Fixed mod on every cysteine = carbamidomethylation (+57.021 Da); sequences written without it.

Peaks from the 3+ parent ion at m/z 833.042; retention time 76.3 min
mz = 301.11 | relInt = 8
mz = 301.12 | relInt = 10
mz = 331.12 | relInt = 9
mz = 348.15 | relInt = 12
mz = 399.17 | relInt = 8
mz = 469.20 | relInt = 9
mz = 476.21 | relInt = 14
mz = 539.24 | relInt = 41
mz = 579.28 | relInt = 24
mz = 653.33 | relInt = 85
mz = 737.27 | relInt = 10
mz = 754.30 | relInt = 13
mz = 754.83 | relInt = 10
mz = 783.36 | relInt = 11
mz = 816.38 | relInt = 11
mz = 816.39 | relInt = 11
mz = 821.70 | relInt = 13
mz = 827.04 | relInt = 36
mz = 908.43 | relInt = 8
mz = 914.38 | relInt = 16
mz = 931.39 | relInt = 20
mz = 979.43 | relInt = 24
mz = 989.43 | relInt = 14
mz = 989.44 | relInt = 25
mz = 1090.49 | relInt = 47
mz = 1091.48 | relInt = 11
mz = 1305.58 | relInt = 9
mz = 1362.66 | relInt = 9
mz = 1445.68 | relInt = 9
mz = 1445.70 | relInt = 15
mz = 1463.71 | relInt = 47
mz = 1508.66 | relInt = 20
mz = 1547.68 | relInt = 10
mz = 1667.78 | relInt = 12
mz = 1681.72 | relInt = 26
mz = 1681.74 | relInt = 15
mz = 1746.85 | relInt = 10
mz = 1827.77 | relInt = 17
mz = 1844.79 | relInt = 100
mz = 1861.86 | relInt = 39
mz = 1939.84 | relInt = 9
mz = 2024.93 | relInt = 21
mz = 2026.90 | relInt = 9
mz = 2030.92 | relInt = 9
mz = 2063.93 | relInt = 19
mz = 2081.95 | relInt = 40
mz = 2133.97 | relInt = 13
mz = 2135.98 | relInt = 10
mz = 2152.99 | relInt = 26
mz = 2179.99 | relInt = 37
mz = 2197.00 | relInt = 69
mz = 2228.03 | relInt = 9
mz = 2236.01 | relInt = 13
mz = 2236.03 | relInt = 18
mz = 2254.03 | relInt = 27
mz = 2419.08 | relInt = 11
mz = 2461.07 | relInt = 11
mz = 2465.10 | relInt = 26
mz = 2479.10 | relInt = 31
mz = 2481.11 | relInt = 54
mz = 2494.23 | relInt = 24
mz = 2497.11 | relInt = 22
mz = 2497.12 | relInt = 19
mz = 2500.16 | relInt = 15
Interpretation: GGGEPAAIYFDNSQTGW(kyn)YLGM(ox)DK (tentative, 40%)
Identified fragments:
mz = 301.11 | relInt = 8 | ion = ?
mz = 301.12 | relInt = 10 | ion = b4
mz = 331.12 | relInt = 9 | ion = ?
mz = 348.15 | relInt = 12 | ion = ?
mz = 399.17 | relInt = 8 | ion = ?
mz = 469.20 | relInt = 9 | ion = b6
mz = 476.21 | relInt = 14 | ion = ?
mz = 539.24 | relInt = 41 | ion = ?
mz = 579.28 | relInt = 24 | ion = y5
mz = 653.33 | relInt = 85 | ion = b8
mz = 737.27 | relInt = 10 | ion = ?
mz = 754.30 | relInt = 13 | ion = ?
mz = 754.83 | relInt = 10 | ion = ?
mz = 783.36 | relInt = 11 | ion = ?
mz = 816.38 | relInt = 11 | ion = ?
mz = 816.39 | relInt = 11 | ion = b9
mz = 821.70 | relInt = 13 | ion = ?
mz = 827.04 | relInt = 36 | ion = prec-H2O+++
mz = 908.43 | relInt = 8 | ion = ?
mz = 914.38 | relInt = 16 | ion = y15-NH3++
mz = 931.39 | relInt = 20 | ion = ?
mz = 979.43 | relInt = 24 | ion = y16++
mz = 989.43 | relInt = 14 | ion = ?
mz = 989.44 | relInt = 25 | ion = y8
mz = 1090.49 | relInt = 47 | ion = y9
mz = 1091.48 | relInt = 11 | ion = ?
mz = 1305.58 | relInt = 9 | ion = y11
mz = 1362.66 | relInt = 9 | ion = ?
mz = 1445.68 | relInt = 9 | ion = ?
mz = 1445.70 | relInt = 15 | ion = ?
mz = 1463.71 | relInt = 47 | ion = ?
mz = 1508.66 | relInt = 20 | ion = b15
mz = 1547.68 | relInt = 10 | ion = b16-H2O
mz = 1667.78 | relInt = 12 | ion = ?
mz = 1681.72 | relInt = 26 | ion = y14
mz = 1681.74 | relInt = 15 | ion = ?
mz = 1746.85 | relInt = 10 | ion = ?
mz = 1827.77 | relInt = 17 | ion = y15-NH3
mz = 1844.79 | relInt = 100 | ion = y15
mz = 1861.86 | relInt = 39 | ion = ?
mz = 1939.84 | relInt = 9 | ion = y16-H2O
mz = 2024.93 | relInt = 21 | ion = ?
mz = 2026.90 | relInt = 9 | ion = ?
mz = 2030.92 | relInt = 9 | ion = ?
mz = 2063.93 | relInt = 19 | ion = ?
mz = 2081.95 | relInt = 40 | ion = y18-H2O
mz = 2133.97 | relInt = 13 | ion = ?
mz = 2135.98 | relInt = 10 | ion = ?
mz = 2152.99 | relInt = 26 | ion = ?
mz = 2179.99 | relInt = 37 | ion = y19-NH3
mz = 2197.00 | relInt = 69 | ion = y19
mz = 2228.03 | relInt = 9 | ion = ?
mz = 2236.01 | relInt = 13 | ion = ?
mz = 2236.03 | relInt = 18 | ion = ?
mz = 2254.03 | relInt = 27 | ion = ?
mz = 2419.08 | relInt = 11 | ion = ?
mz = 2461.07 | relInt = 11 | ion = ?
mz = 2465.10 | relInt = 26 | ion = ?
mz = 2479.10 | relInt = 31 | ion = ?
mz = 2481.11 | relInt = 54 | ion = ?
mz = 2494.23 | relInt = 24 | ion = ?
mz = 2497.11 | relInt = 22 | ion = prec
mz = 2497.12 | relInt = 19 | ion = ?
mz = 2500.16 | relInt = 15 | ion = ?

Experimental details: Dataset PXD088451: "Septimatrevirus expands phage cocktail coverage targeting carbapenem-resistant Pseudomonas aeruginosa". Proteolytic enzyme: trypsin. Spectra were acquired on timsTOF HT.